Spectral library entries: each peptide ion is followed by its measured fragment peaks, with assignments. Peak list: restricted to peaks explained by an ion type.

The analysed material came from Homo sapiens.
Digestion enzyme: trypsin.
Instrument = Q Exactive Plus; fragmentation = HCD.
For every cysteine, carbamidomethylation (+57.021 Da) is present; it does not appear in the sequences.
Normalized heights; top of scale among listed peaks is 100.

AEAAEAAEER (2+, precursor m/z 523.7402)
102.055=100.0 = E immonium,
173.092=89.8 = a2,
175.119=26.0 = y1,
201.087=83.2 = b2,
272.124=27.1 = b3,
575.278=25.5 = y5,
704.321=24.7 = y6,
775.359=24.2 = y7,
846.393=35.5 = y8
Confidence: 99%